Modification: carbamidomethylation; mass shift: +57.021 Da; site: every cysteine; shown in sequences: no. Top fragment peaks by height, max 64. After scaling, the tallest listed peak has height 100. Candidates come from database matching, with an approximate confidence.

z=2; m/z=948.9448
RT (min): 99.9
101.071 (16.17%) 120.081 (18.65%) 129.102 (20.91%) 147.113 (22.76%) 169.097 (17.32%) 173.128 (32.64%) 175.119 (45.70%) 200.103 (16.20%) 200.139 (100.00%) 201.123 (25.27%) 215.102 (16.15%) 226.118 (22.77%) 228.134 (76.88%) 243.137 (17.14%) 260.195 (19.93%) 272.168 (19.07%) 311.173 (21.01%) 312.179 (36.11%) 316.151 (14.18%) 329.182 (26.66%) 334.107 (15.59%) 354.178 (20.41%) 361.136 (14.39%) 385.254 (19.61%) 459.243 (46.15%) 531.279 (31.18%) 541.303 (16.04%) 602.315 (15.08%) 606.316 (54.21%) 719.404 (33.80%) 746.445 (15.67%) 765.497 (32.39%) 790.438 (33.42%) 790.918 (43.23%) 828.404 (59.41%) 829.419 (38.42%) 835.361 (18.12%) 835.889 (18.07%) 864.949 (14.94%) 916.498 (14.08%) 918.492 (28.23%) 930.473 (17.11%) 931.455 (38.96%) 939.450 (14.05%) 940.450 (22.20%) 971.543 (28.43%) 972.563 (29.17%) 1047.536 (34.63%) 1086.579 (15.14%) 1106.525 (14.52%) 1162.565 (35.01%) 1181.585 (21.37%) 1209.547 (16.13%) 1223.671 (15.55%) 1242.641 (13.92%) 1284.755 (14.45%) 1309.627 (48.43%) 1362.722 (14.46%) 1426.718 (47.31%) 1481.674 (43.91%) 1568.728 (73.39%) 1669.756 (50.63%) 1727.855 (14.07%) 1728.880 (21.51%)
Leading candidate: NLTSGDFDEQALFFHR - 0.99
Mods: none
Mass error: -2.7 ppm
Share of listed intensity explained: 47%
Cleavages seen: 13 of 15
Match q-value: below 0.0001
Source protein: NADP-dependent malic enzyme (dme, Q1MFW3)
Residues: 12-27
Neutral mass: 1895.875 Da
Stretches of unproven order: N1-L2, G5-D6
Explained peaks: 200.139 a2+; 228.134 b2+; 1568.728 y13+; 606.316 y4+; 1669.756 y14+; 1309.627 y10+; 459.243 y3+; 175.119 y1+; 1481.674 y12+; 312.179 y2+; 1162.565 y9+; 1047.536 y8+; 719.404 y5+; 790.438 y6+; 918.492 y7+; 329.182 b3+; 311.173 b3-H2O+; 120.081 imm. F; 200.103 int QA; 101.071 imm. Q; 361.136 int TSGD

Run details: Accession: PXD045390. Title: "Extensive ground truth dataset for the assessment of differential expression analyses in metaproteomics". The digest was prepared with trypsin. The fragmentation method was HCD, and the measurements were made on Orbitrap Exploris 480.